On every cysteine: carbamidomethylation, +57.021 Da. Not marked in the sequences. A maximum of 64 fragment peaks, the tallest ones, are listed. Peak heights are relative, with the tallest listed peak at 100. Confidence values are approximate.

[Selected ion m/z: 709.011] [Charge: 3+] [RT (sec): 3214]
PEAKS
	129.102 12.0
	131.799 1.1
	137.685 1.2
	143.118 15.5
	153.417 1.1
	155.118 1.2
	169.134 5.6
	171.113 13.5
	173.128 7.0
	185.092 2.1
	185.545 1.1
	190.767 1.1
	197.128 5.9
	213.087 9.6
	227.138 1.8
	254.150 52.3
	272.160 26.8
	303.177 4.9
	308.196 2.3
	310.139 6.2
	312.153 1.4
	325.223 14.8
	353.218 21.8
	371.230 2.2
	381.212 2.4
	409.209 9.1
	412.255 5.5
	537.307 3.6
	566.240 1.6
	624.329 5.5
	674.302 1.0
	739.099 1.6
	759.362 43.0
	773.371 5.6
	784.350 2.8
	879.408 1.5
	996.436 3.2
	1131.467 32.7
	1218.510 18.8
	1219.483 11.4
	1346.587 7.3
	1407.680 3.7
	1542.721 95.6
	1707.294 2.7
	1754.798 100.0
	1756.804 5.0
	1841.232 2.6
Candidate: GITVPDPVKSPCDPTEEQR
Confidence: secure
Alternatives: nothing close
PTMs: only the fixed ones; Elemental formula: C89H145N25O33S; Calculated monoisotopic mass: 2124.0157 Da; Backbone bonds with an ion: 9 of 18; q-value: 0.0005
Fragment annotation:
- 303.177: y2
- 759.362: y6
- 1131.467: y9
- 566.240: y9 2+
- 1218.510: y10
- 1346.587: y11
- 1542.721: y13
- 1754.798: y15
- 171.113: b2
- 272.160: b3
- 371.230: b4
- 254.150: b3-H2O
- 353.218: b4-H2O
- 537.307: b11-H2O 2+
- 143.118: a2
- 169.134: VP-CO internal
- 185.092: SP internal
- 197.128: VP internal
- 213.087: PD internal
- 310.139: PDP internal
- 312.153: VPD internal
- 325.223: PVK internal
- 409.209: VPDP internal
- 412.255: PVKS internal

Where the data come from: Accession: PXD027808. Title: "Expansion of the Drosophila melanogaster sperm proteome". Taxon: Drosophila melanogaster. Sperm in LDS buffer with reducing agent, 1D SDS-PAGE, in-gel trypsin digestion; nano C18 EASY-spray column, 120 min acetonitrile gradient; Q Exactive, data-dependent Top 20 MS/MS. Experimental condition: strain: w1118; material: sperm from seminal vesicles; time: 7 days old; medium: cornmeal medium. The protease here was trypsin. Mass spectrometer: Q Exactive.